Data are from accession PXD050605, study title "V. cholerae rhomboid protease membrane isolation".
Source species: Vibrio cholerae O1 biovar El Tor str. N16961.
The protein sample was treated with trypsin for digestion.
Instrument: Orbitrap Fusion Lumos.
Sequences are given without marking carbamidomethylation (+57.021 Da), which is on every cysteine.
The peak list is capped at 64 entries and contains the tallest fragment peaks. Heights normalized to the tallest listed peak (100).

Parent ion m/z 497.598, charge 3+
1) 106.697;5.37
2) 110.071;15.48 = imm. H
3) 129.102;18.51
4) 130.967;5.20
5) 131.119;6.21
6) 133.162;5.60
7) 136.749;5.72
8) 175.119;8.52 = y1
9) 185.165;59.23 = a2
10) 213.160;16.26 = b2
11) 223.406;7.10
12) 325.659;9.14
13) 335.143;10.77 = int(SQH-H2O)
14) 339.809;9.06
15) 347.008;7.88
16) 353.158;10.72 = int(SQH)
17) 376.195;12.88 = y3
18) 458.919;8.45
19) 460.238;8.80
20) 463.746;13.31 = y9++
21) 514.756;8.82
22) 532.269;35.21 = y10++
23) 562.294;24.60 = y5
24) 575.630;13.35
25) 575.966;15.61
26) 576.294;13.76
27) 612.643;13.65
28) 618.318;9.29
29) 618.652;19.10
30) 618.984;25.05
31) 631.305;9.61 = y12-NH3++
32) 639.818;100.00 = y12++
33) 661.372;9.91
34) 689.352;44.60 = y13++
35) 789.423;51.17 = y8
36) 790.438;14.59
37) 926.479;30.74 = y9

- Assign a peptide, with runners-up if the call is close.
  * IVSQHHGAVSVSNR (prob. 99%)

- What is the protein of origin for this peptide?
  Sensor histidine kinase EnvZ (VC_2713, Q9KNL9), residues 407 to 420.

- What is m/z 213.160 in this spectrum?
  That peak, m/z 213.160, is b2: the first 2 residues (IV), charge 1+.

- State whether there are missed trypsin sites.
  There are none.